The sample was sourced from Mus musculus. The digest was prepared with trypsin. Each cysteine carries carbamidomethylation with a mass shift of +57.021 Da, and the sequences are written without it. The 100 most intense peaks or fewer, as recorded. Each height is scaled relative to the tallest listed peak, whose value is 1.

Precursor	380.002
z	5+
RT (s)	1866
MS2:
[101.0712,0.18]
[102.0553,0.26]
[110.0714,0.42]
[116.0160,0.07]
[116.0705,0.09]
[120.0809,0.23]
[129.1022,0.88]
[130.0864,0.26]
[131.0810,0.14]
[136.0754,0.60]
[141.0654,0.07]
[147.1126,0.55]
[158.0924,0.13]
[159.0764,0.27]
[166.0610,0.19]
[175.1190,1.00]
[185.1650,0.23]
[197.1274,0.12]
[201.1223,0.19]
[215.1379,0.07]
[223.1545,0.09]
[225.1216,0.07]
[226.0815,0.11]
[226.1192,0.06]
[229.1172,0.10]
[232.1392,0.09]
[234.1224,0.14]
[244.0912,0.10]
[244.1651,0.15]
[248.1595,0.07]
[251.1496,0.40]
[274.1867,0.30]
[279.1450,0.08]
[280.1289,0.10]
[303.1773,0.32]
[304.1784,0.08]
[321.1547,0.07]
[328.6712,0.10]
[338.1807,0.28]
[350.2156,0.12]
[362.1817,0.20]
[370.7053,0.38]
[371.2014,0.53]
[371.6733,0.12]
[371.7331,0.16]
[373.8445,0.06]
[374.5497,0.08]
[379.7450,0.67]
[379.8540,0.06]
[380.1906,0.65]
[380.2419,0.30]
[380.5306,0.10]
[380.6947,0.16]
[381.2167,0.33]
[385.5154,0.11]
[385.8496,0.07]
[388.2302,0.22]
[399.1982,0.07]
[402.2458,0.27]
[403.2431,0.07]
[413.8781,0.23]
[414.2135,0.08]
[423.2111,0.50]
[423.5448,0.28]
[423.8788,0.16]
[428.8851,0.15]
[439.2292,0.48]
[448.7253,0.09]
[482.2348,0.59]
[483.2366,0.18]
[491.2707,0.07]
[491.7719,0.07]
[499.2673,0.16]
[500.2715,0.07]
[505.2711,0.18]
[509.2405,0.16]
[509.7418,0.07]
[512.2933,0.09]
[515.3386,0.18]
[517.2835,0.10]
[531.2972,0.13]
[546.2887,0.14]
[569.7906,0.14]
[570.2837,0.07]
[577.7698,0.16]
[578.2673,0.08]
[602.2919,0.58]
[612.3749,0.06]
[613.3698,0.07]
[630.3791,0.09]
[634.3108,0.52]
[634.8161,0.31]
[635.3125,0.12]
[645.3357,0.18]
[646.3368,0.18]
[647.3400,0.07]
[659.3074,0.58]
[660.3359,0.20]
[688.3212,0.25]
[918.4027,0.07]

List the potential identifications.
LHVKEHQHEEIQNVR, 0.99

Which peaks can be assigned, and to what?
y1 175.1190, y3-NH3 371.2014, b10++ 634.3108, b10+++ 423.2111, imm. H 110.0714, b2 251.1496, y6-H2O++ 370.7053, b10++ isotope 634.8161, y2 274.1867, b10+++ isotope 423.5448, imm. E 102.0553, y3 388.2302, b8++ 505.2711, imm. Q 101.0712, b10+++ 2nd isotope 423.8788, y4-NH3 499.2673, b9++ 569.7906, y1-NH3 158.0924, b10++ 2nd isotope 635.3125, b3 350.2156, a2 223.1545, y4-NH3 isotope 500.2715

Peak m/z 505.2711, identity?
m/z 505.2711 corresponds to b8++, i.e. the first 8 residues (LHVKEHQH), charge 2+.